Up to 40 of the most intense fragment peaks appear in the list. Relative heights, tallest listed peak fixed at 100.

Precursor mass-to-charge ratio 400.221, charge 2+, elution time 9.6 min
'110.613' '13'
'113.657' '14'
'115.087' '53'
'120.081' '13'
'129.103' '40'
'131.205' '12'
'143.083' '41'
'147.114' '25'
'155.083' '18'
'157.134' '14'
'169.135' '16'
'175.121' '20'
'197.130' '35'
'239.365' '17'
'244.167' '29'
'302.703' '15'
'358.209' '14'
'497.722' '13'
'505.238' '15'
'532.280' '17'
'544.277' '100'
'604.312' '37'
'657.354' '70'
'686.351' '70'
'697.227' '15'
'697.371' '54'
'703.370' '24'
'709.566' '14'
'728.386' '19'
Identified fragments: 147.114 y1+, 244.167 y2+, 358.209 y3+, 544.277 y5+, 657.354 y6+, 143.083 b2+, 129.103 y1-H2O+, 115.087 a2+
Putative peptide: AALGENPK
Confidence in the match: confident
Modifications: none
Chemical formula: C34H58N10O12
Calculated monoisotopic mass: 798.4236 Da
Bonds covered: 5 of 7
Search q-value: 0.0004
Order taken from the database: G4-E5

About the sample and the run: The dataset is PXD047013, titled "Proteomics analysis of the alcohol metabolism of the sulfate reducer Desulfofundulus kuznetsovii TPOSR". Biological source: Desulfofundulus sp. TPOSR. Conditions of this sample: strain: TPOSR (DSM 110707); genome: GCF_011393055.1; material: cells; treatment: lactate (20 mM) as electron donor; time: mid-exponential phase. Peptides were produced with trypsin as the protease. MS instrument: Orbitrap Exploris 480 | fragmentation: HCD.